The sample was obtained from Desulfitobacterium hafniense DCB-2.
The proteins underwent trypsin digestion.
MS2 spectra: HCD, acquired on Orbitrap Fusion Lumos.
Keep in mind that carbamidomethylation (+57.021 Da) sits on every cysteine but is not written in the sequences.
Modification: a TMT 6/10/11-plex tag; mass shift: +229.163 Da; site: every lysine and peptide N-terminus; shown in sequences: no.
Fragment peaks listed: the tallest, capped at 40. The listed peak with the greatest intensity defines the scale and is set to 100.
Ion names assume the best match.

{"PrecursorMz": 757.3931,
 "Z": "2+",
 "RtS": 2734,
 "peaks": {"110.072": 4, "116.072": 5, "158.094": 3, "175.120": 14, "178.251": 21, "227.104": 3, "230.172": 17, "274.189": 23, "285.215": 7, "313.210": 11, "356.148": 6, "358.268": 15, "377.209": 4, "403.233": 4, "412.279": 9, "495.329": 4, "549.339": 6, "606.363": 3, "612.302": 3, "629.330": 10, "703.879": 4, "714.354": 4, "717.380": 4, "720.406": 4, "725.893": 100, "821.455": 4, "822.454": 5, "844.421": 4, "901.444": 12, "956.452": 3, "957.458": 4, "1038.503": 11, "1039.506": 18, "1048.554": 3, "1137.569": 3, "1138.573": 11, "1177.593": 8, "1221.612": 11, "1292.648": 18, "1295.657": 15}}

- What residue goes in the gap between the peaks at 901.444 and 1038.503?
  That is a gap of 137.059, so it matches histidine (H) (residue mass 137.059).

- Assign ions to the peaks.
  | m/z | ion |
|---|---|
| 175.120 | y1 |
| 274.189 | y2 |
| 403.233 | y3 |
| 629.330 | y5 |
| 844.421 | y7 |
| 901.444 | y8 |
| 1038.503 | y9 |
| 1137.569 | y10 |
| 377.209 | b1 |
| 158.094 | y1-NH3 |
| 612.302 | y5-NH3 |
| 412.279 | b2-CH4SO |
| 549.339 | b3-CH4SO |
| 606.363 | b4-CH4SO |
| 720.406 | b5-CH4SO |
| 821.455 | b6-CH4SO |
| 356.148 | int. PEE |
| 110.072 | immonium H |
| 230.172 | cleaved tag |

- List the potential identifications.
  M[+15.9949]VHGNTPEEVR (confidence 99%)